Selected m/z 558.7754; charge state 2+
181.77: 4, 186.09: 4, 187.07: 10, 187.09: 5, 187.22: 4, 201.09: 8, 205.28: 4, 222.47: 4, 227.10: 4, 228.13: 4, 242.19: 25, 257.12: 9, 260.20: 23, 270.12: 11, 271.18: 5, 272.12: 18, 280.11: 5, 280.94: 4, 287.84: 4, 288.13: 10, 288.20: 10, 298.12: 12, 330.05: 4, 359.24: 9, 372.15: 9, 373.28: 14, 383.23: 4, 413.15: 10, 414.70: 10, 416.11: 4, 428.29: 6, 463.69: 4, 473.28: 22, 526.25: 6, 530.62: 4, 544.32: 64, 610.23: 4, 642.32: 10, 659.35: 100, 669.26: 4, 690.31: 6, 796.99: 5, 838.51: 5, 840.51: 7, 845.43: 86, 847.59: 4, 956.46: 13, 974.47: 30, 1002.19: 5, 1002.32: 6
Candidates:
- AAEWDANAIR, almost certain
Modified residues: none; Cleavages seen: 7 of 9; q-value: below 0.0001; From protein: Methyltransferase, putative (CT0890, Q8KE04); Position in protein: 16-25; Organism: Chlorobaculum tepidum; Observed mass: 1115.536 Da
Labelled peaks: [(186.09, "int(AN)"), (187.07, "int(DA)"), (201.09, "int(AE)"), (257.12, "int(ANA)"), (271.18, "y2-NH3"), (272.12, "b3"), (288.20, "y2"), (359.24, "y3"), (372.15, "int(DANA)"), (414.70, "y7-NH3²⁺"), (473.28, "y4"), (544.32, "y5"), (642.32, "y6-NH3"), (659.35, "y6"), (845.43, "y7"), (956.46, "y8-H2O"), (974.47, "y8")]

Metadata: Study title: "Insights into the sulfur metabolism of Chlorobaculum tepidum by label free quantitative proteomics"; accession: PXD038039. This one is from Chlorobaculum tepidum TLS. Conditions of this sample: material: whole cell lysate; time: 40 hours post incubation. Protein digestion was performed with trypsin. MS/MS fragmentation: HCD.